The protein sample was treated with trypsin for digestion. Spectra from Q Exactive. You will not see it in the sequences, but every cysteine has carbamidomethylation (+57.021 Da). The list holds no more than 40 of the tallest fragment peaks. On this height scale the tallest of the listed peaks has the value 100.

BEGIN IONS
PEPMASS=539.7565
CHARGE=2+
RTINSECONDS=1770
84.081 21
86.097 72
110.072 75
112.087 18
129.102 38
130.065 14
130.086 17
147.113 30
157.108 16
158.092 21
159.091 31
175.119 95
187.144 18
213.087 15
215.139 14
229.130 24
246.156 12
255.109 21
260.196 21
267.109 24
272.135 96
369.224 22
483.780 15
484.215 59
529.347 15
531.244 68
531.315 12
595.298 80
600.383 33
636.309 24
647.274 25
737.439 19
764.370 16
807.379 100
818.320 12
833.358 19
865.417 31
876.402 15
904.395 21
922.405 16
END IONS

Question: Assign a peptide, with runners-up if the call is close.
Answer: RDPDYWAR
Chance of being right: 99%

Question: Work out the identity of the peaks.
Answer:
175.119 → y1
246.156 → y2
595.298 → y4
807.379 → y6
922.405 → y7
272.135 → b2
484.215 → b4
647.274 → b5
833.358 → b6
904.395 → b7
157.108 → y1-H2O
158.092 → y1-NH3
229.130 → y2-NH3
255.109 → b2-NH3
876.402 → a7
531.244 → p-NH3²⁺
213.087 → internal DP
112.087 → immonium R-NH3
159.091 → immonium W

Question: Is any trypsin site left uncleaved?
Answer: 1 skipped, after R1.

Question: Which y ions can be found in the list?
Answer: y1, y2, y4, y6 and y7.

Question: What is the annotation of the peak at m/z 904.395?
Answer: Assignment for m/z 904.395: b7, i.e. the first 7 residues (RDPDYWA), charge 1+.

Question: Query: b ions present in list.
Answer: b2, b4, b5, b6 and b7.